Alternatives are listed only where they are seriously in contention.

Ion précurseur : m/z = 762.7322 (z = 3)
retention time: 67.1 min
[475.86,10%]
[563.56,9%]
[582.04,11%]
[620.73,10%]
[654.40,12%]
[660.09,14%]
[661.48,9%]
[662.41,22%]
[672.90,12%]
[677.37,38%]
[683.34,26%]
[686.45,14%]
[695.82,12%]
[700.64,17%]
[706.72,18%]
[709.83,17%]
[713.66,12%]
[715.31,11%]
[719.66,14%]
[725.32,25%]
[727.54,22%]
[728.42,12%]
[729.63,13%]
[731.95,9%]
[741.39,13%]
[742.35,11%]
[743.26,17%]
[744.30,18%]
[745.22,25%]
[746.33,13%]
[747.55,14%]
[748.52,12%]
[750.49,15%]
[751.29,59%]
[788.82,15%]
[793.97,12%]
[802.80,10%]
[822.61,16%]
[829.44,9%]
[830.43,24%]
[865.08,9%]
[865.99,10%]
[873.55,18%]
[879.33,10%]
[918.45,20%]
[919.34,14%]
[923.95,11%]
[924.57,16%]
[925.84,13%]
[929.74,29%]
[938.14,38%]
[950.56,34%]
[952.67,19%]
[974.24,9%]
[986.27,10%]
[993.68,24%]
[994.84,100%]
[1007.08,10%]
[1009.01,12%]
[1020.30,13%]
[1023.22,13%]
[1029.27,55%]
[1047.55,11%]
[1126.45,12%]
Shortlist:
1) IK(+57.02)LEQQVDDLEGSLEQEKK, outside chance
2) (+57.02)-IKLEQQVDDLEGSLEQEKK, outside chance
Precursor neutral mass: 2285.175 Da
Interpreted peaks, taking the likeliest candidate: 661.48 -> y5 | 918.45 -> y8 | 1047.55 -> y9 | 695.82 -> y12(2+) | 873.55 -> y15(2+) | 938.14 -> y16(2+) | 994.84 -> y17(2+) | 1126.45 -> b9 | 713.66 -> b12(2+) | 919.34 -> y8 M+1

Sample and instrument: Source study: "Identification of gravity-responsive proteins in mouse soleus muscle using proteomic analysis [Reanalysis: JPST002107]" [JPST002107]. Material from Mus musculus was analysed. Cleavage enzyme: trypsin. Spectra were acquired on LTQ Orbitrap Elite. Fragments were measured at unit resolution, so match them within 0.5 m/z.